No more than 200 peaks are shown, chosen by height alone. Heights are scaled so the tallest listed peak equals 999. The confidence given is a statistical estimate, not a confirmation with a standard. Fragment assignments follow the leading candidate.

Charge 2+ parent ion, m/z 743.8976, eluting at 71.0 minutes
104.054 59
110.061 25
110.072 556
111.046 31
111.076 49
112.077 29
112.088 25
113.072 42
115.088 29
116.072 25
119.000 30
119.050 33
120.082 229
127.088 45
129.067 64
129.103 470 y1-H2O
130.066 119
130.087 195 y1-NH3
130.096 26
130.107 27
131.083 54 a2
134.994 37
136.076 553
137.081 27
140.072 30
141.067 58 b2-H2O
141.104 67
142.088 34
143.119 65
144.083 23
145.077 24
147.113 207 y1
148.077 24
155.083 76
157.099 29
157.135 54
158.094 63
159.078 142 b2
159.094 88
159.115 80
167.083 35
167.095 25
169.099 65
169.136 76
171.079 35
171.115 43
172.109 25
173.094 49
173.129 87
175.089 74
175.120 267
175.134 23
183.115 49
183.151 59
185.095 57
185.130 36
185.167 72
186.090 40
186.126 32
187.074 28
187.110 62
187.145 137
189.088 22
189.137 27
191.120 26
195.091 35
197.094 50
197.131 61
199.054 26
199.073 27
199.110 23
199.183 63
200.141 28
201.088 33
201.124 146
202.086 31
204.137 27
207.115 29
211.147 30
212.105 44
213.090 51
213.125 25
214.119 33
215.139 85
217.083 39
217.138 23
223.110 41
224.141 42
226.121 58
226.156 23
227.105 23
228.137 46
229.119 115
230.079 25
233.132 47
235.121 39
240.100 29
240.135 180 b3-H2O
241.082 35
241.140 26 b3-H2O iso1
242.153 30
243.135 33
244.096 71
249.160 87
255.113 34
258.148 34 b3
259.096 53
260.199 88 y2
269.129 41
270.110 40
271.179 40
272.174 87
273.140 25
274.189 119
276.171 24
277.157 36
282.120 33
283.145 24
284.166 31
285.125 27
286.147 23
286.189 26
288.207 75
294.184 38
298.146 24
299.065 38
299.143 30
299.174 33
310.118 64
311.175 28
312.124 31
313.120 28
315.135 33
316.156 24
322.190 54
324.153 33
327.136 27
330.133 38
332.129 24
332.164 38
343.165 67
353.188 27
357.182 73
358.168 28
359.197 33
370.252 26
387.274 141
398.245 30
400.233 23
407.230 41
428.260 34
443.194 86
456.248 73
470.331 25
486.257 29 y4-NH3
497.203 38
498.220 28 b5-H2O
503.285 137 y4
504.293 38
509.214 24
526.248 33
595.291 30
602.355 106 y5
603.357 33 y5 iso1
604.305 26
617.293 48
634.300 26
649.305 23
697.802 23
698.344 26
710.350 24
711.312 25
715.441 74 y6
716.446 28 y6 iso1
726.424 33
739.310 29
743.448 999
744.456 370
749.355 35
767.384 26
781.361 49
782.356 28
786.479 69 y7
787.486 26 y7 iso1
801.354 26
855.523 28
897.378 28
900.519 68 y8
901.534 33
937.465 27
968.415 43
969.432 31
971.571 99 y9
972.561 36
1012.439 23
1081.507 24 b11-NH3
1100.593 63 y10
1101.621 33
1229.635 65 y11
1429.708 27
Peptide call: ASVEEANALVNEIK
Assignment confidence: 0.99
Alternative assignments: none in contention
Theoretical neutral mass: 1485.7675 Da | Error: +8.8 ppm | Intensity explained: 18% | Taxon: Kuenenia stuttgartiensis | Termini: one end was not made by the enzyme

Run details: The study's record names Candidatus Kuenenia stuttgartensis and Candidatus Brocadia sapporoensis. Sample details: material: enrichment culture biomass. The digestion used trypsin. Fragment spectra were generated by HCD and measured on Q Exactive.